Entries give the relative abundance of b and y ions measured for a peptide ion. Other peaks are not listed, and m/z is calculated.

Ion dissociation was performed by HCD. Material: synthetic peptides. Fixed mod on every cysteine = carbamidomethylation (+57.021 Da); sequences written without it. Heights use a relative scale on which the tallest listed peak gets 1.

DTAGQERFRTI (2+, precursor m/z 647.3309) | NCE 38
132.102 (I=0.05) [y1]
217.082 (I=0.35) [b2]
233.150 (I=0.10) [y2]
288.119 (I=0.05) [b3]
345.140 (I=0.07) [b4]
346.714 (I=0.18) [y5^2]
389.251 (I=0.08) [y3]
411.235 (I=0.03) [y6^2]
473.199 (I=0.02) [b5]
475.264 (I=0.02) [y7^2]
503.775 (I=0.05) [y8^2]
531.260 (I=0.20) [b9^2]
536.319 (I=0.19) [y4]
539.294 (I=0.07) [y9^2]
581.784 (I=0.15) [b10^2]
589.817 (I=1.00) [y10^2]
602.242 (I=0.02) [b6]
758.343 (I=0.07) [b7]
905.411 (I=0.03) [b8]
1006.543 (I=0.02) [y8]
1077.580 (I=0.01) [y9]

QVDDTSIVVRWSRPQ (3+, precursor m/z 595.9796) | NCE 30
147.076 (I=0.95) [y1]
228.134 (I=0.09) [b2]
244.129 (I=0.14) [y2]
415.225 (I=0.04) [y6^2]
464.759 (I=0.07) [y7^2]
487.262 (I=0.02) [y4]
514.293 (I=0.20) [y8^2]
570.835 (I=0.21) [y9^2]
614.352 (I=0.46) [y10^2]
664.875 (I=0.55) [y11^2]
673.342 (I=0.04) [y5]
722.389 (I=0.36) [y12^2]
771.905 (I=0.09) [b13^2]
779.902 (I=1.00) [y13^2]
829.443 (I=0.11) [y6]

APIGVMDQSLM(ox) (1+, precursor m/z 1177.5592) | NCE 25
166.053 (I=0.06) [y1]
169.097 (I=0.03) [b2]
279.137 (I=0.10) [y2]
282.181 (I=0.04) [b3]
339.203 (I=0.07) [b4]
366.169 (I=0.12) [y3]
438.271 (I=0.33) [b5]
494.228 (I=0.18) [y4]
569.312 (I=0.57) [b6]
609.255 (I=0.15) [y5]
684.339 (I=0.76) [b7]
740.295 (I=0.48) [y6]
812.397 (I=0.98) [b8]
839.364 (I=0.09) [y7]
896.385 (I=0.59) [y8]
899.429 (I=0.71) [b9]
1009.469 (I=0.16) [y9]
1012.513 (I=1.00) [b10]
1106.522 (I=0.24) [y10]

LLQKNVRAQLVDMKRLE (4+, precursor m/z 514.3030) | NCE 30
148.060 (I=0.11) [y1]
227.175 (I=0.12) [b2]
261.145 (I=0.03) [y2]
273.174 (I=0.02) [y4^2]
338.694 (I=1.00) [y5^2]
355.234 (I=0.03) [b3]
396.208 (I=0.05) [y6^2]
417.246 (I=0.08) [y3]
445.742 (I=0.02) [y7^2]
502.284 (I=0.03) [y8^2]
524.628 (I=0.06) [y13^3]
526.322 (I=0.14) [b9^2]
545.341 (I=0.16) [y4]
567.326 (I=0.22) [y14^3]
582.864 (I=0.16) [b10^2]
610.012 (I=0.33) [y15^3]
632.398 (I=0.03) [b11^2]
647.707 (I=0.27) [y16^3]
676.381 (I=0.06) [y5]
689.912 (I=0.41) [b12^2]
729.417 (I=0.02) [y12^2]
791.408 (I=0.16) [y6]
850.485 (I=0.06) [y14^2]
890.476 (I=0.03) [y7]

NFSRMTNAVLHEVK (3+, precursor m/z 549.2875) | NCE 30
147.113 (I=0.24) [y1]
246.181 (I=0.22) [y2]
256.645 (I=0.09) [y4^2]
262.119 (I=0.12) [b2]
313.187 (I=0.16) [y5^2]
362.721 (I=0.11) [y6^2]
369.174 (I=0.12) [b6^2]
375.224 (I=0.15) [y3]
398.240 (I=0.06) [y7^2]
426.195 (I=0.11) [b7^2]
455.261 (I=0.02) [y8^2]
461.714 (I=0.17) [b8^2]
505.252 (I=0.04) [b4]
512.283 (I=0.49) [y4]
625.367 (I=0.91) [y5]
636.319 (I=0.11) [b11^2]
649.356 (I=0.06) [y11^2]
692.872 (I=1.00) [y12^2]
700.841 (I=0.20) [b12^2]
724.435 (I=0.29) [y6]
737.340 (I=0.08) [b6]
750.375 (I=0.06) [b13^2]
766.406 (I=0.37) [y13^2]
795.472 (I=0.13) [y7]
851.383 (I=0.16) [b7]
909.515 (I=0.07) [y8]
922.420 (I=0.35) [b8]
1010.563 (I=0.02) [y9]
1021.488 (I=0.14) [b9]
1134.572 (I=0.09) [b10]

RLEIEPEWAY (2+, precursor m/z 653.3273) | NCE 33
182.081 (I=0.26) [y1]
253.118 (I=0.16) [y2]
399.235 (I=0.04) [b3]
439.198 (I=0.03) [y3]
512.319 (I=0.05) [b4]
527.272 (I=0.05) [b8^2]
562.790 (I=0.03) [b9^2]
641.362 (I=0.42) [b5]
665.293 (I=0.02) [y5]
738.414 (I=0.02) [b6]
867.457 (I=1.00) [b7]
1053.536 (I=0.21) [b8]
1124.573 (I=0.10) [b9]

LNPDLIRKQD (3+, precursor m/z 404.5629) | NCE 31
134.045 (I=0.02) [y1]
228.134 (I=0.17) [b2]
262.103 (I=0.03) [y2]
330.195 (I=0.02) [y5^2]
386.737 (I=0.16) [y6^2]
390.198 (I=0.02) [y3]
444.251 (I=0.14) [y7^2]
492.777 (I=1.00) [y8^2]
546.299 (I=0.11) [y4]
549.799 (I=0.09) [y9^2]
659.383 (I=0.17) [y5]
772.468 (I=0.25) [y6]
887.495 (I=0.29) [y7]

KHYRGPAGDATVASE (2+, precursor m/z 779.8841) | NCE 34
148.060 (I=0.27) [y1]
235.092 (I=0.50) [y2]
266.161 (I=0.12) [b2]
306.130 (I=0.10) [y3]
405.198 (I=0.03) [y4]
405.722 (I=0.03) [b7^2]
429.224 (I=0.03) [b3]
434.233 (I=0.01) [b8^2]
491.746 (I=0.23) [b9^2]
506.246 (I=0.01) [y5]
527.265 (I=0.41) [b10^2]
577.283 (I=0.02) [y6]
577.789 (I=1.00) [b11^2]
585.326 (I=0.09) [b4]
627.323 (I=0.61) [b12^2]
662.841 (I=0.42) [b13^2]
706.357 (I=0.13) [b14^2]
715.837 (I=0.05) [y14^2]
810.437 (I=0.08) [b7]
867.458 (I=0.04) [b8]
982.485 (I=0.28) [b9]
1053.522 (I=0.12) [b10]
1130.544 (I=0.03) [y12]
1154.570 (I=0.15) [b11]
1253.639 (I=0.07) [b12]
1293.607 (I=0.08) [y13]
1324.676 (I=0.04) [b13]
1430.666 (I=0.02) [y14]

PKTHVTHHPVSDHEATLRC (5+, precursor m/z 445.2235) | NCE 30
179.048 (I=0.11) [y1]
226.155 (I=0.13) [b2]
232.634 (I=0.09) [b4^2]
282.169 (I=0.12) [b5^2]
313.503 (I=0.06) [b8^3]
335.150 (I=0.22) [y2]
401.222 (I=0.19) [b7^2]
428.872 (I=0.47) [y11^3]
443.714 (I=0.25) [y7^2]
446.230 (I=0.25) [b12^3]
448.234 (I=0.31) [y3]
464.262 (I=0.09) [b4]
469.751 (I=0.23) [b8^2]
474.558 (I=0.06) [y12^3]
491.916 (I=0.17) [b13^3]
501.227 (I=0.05) [y8^2]
520.244 (I=0.07) [y13^3]
544.743 (I=0.51) [y9^2]
549.281 (I=0.81) [y4]
553.927 (I=0.11) [y14^3]
586.950 (I=0.08) [y15^3]
592.292 (I=0.04) [b16^3]
594.277 (I=0.32) [y10^2]
620.318 (I=1.00) [y5]
642.804 (I=0.58) [y11^2]
666.318 (I=0.06) [y17^3]
668.841 (I=0.34) [b12^2]
711.333 (I=0.09) [y12^2]
749.361 (I=0.37) [y6]
801.437 (I=0.17) [b7]
886.420 (I=0.08) [y7]
938.495 (I=0.04) [b8]
1001.447 (I=0.04) [y8]
1088.479 (I=0.07) [y9]

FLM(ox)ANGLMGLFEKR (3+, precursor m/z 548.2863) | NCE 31
175.119 (I=0.18) [y1]
261.160 (I=0.30) [b2]
290.166 (I=0.08) [y4^2]
303.214 (I=0.25) [y2]
346.708 (I=0.05) [y5^2]
375.219 (I=0.14) [y6^2]
408.195 (I=0.10) [b3]
432.257 (I=0.14) [y3]
440.739 (I=0.17) [y7^2]
497.281 (I=0.05) [y8^2]
525.792 (I=0.13) [y9^2]
579.325 (I=0.44) [y4]
582.813 (I=0.22) [y10^2]
618.332 (I=0.51) [y11^2]
650.297 (I=0.13) [b6]
691.850 (I=1.00) [y12^2]
748.392 (I=0.17) [y13^2]
749.430 (I=0.76) [y6]
763.381 (I=0.05) [b7]
880.471 (I=0.52) [y7]
951.443 (I=0.01) [b9]
993.555 (I=0.05) [y8]
1050.576 (I=0.13) [y9]
1164.619 (I=0.08) [y10]
1235.656 (I=0.03) [y11]

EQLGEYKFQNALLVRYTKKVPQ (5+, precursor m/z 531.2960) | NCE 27
147.076 (I=0.15) [y1]
244.129 (I=0.59) [y2]
258.108 (I=0.18) [b2]
343.198 (I=0.05) [y3]
371.193 (I=0.03) [b3]
411.256 (I=0.06) [y10^3]
428.214 (I=0.01) [b4]
448.950 (I=0.11) [y11^3]
471.293 (I=0.02) [y4]
472.629 (I=0.08) [y12^3]
510.303 (I=0.03) [y8^2]
510.644 (I=0.06) [y13^3]
553.330 (I=0.05) [y14^3]
559.838 (I=0.28) [y9^2]
562.275 (I=0.04) [b9^2]
599.388 (I=0.01) [y5]
602.353 (I=0.07) [y15^3]
616.380 (I=1.00) [y10^2]
619.296 (I=0.05) [b10^2]
645.051 (I=0.11) [y16^3]
654.815 (I=0.03) [b11^2]
672.922 (I=0.66) [y11^2]
699.405 (I=0.41) [y17^3]
708.440 (I=0.14) [y12^2]
742.420 (I=0.08) [y18^3]
761.427 (I=0.39) [y19^3]
765.462 (I=0.11) [y13^2]
829.491 (I=0.02) [y14^2]
903.025 (I=0.06) [y15^2]

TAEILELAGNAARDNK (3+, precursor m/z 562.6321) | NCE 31
147.113 (I=0.08) [y1]
173.092 (I=0.92) [b2]
261.156 (I=0.29) [y2]
302.135 (I=0.72) [b3]
376.183 (I=0.03) [y3]
394.704 (I=0.02) [y7^2]
415.219 (I=0.16) [b4]
423.215 (I=0.12) [y8^2]
458.733 (I=0.25) [y9^2]
515.275 (I=0.41) [y10^2]
528.303 (I=0.03) [b5]
532.284 (I=0.05) [y4]
579.797 (I=0.56) [y11^2]
603.321 (I=0.08) [y5]
636.339 (I=1.00) [y12^2]
657.345 (I=0.05) [b6]
674.358 (I=0.09) [y6]
692.881 (I=0.49) [y13^2]
757.402 (I=0.77) [y14^2]
770.392 (I=0.02) [b15^2]
788.401 (I=0.07) [y7]
792.921 (I=0.15) [y15^2]
845.422 (I=0.31) [y8]
916.460 (I=0.28) [y9]
1012.531 (I=0.05) [b10]
1029.544 (I=0.11) [y10]
1158.586 (I=0.07) [y11]
1271.670 (I=0.02) [y12]

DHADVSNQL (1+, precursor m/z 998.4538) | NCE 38
253.093 (I=1.00) [b2]
324.130 (I=0.49) [b3]
439.157 (I=0.72) [b4]
538.226 (I=0.14) [b5]
625.258 (I=0.03) [b6]